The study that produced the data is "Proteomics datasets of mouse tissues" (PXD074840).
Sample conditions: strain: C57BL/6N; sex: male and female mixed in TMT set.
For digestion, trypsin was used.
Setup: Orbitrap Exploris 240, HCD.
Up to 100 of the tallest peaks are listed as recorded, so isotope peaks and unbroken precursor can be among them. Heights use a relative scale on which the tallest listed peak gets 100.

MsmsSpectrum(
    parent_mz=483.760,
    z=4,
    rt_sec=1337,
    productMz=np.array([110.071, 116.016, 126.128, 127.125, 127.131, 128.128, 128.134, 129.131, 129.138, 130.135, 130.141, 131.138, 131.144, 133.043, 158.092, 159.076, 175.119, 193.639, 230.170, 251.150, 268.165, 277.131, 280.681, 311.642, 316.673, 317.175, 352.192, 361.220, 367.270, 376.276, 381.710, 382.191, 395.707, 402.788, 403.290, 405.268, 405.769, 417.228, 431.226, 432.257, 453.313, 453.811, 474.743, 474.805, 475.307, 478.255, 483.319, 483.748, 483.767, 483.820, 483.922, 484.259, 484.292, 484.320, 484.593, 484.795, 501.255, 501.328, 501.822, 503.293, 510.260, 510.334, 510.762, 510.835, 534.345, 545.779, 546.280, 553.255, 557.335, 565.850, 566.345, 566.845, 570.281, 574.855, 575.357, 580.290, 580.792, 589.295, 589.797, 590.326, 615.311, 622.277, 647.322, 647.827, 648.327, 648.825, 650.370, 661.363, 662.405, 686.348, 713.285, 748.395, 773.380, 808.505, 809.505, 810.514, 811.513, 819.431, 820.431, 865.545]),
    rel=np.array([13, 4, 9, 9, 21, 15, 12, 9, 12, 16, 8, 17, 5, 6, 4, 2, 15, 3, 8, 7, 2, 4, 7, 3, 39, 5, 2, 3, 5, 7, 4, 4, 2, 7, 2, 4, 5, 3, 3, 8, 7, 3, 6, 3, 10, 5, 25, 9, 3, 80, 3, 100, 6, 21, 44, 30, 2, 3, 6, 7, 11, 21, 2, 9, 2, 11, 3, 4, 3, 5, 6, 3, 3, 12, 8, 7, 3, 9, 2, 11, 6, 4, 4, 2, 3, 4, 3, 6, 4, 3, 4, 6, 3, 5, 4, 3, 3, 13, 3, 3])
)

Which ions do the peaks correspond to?
y1 +K[+229.1629] = 376.276, y2++ +K[+229.1629] = 367.270, y3++ +A = 402.788, y4++ +T = 453.313, y5++ +N = 510.334, y6++ +E = 574.855, b2 +IH = 251.150, b3 +M = 382.191, b5 +GN = 553.255, b5++ = 277.131, b6 +C[+57.0215] = 713.285, y5-H2O++ = 501.328, y5-NH3++ = 501.822, y6-H2O++ = 565.850, y6-NH3++ = 566.345, imm(H) = 110.071, imm(C(cam)) = 133.043, whole tag = 230.170, tag reporter = 126.128, tag reporter = 127.125, tag reporter = 127.131, tag reporter = 128.128, tag reporter = 128.134, tag reporter = 129.131, tag reporter = 129.138, tag reporter = 130.135, tag reporter = 130.141, tag reporter = 131.138, tag reporter = 131.144, y3++ 13C = 403.290, y4++ 13C = 453.811, y5++ 13C = 510.835, y6-NH3++ 13C = 566.845, y6++ 13C = 575.357

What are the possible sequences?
{"IHMGNC[+57.0215]AENTAK[+229.1629]K[+229.1629]": 0.99}

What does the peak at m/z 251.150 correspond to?
Identity of m/z 251.150: b2 - the first 2 residues (IH), charge 1+.

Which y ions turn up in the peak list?
y1, y2, y3, y4, y5 and y6.

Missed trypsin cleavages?
1, C-terminal to K12.